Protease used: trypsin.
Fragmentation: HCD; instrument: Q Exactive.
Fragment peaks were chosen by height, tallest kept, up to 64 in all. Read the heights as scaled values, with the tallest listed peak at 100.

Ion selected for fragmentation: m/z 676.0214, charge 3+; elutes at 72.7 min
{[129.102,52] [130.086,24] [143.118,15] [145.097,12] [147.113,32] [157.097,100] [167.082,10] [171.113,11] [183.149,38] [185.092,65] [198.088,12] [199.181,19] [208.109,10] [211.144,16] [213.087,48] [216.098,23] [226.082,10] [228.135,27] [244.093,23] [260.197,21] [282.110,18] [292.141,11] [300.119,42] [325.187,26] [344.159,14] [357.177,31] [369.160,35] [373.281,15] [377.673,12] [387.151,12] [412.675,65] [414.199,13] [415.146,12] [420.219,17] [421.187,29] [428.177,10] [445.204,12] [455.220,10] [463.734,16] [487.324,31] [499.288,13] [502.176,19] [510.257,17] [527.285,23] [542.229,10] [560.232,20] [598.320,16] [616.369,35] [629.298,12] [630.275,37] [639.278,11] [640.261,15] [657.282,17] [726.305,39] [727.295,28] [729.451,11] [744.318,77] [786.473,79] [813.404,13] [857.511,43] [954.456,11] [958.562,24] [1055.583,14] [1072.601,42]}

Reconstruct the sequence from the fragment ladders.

Precursor (3+) at m/z 676.0214: neutral mass 2025.042 Da.

y ladder, starting at 19.018 for water plus a proton, read from the C-terminus:
y1 147.113: +128.095 = K
y2 260.197: +113.084 = L/I
y3 373.281: +113.084 = L/I
y4 487.324: +114.043 = N
y5 616.369: +129.045 = E
y6 729.451: +113.082 = L/I
y7 786.473: +57.022 = G
y8 857.511: +71.038 = A
y9 958.562: +101.051 = T
y10 1072.601: +114.039 = N
From the last y ion up to MH+: 953.45 = residues left unassigned

b series read N-terminus first; origin at a proton (1.007):
b2 185.092: +184.085 = possibly P + S (order not shown)
b3 300.119: +115.027 = D
b4 387.151: +87.032 = S
b5 502.176: +115.025 = D
b6 630.275: +128.099 = K
b7 744.318: +114.043 = N
b9 954.456: +210.138 = possibly L/I + P (order not shown)

So far the sequence reads (184.085 Da)DSDKN(210.138 Da)NTAGLENLLK, with masses in place of the unread parts. I and L are not distinguished.

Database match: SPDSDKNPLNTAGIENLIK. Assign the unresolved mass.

184.085 = SP (calculated 184.085)
210.138 = PL (calculated 210.137)
Peptide mass: 2025.038 Da (calculated).

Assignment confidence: firm, 98%
Fragment ions:
147.113 → y1
260.197 → y2
373.281 → y3
487.324 → y4
616.369 → y5
729.451 → y6
786.473 → y7
857.511 → y8
958.562 → y9
1072.601 → y10
185.092 → b2
300.119 → b3
387.151 → b4
502.176 → b5
630.275 → b6
744.318 → b7
421.187 → b8++
954.456 → b9
129.102 → y1-H2O
130.086 → y1-NH3
1055.583 → y10-NH3
167.082 → b2-H2O
282.110 → b3-H2O
726.305 → b7-H2O
727.295 → b7-NH3
412.675 → b8-NH3++
157.097 → a2
143.118 → int GI-CO
171.113 → int GI
183.149 → int PL-CO
198.088 → int NT-H2O
211.144 → int PL
213.087 → int PD
216.098 → int NT
226.082 → int EN-H2O
228.135 → int LN
244.093 → int EN
325.187 → int NPL
344.159 → int NTAG
357.177 → int IEN
414.199 → int GIEN
415.146 → int PDSD
445.204 → int SDKN
657.282 → int PDSDKN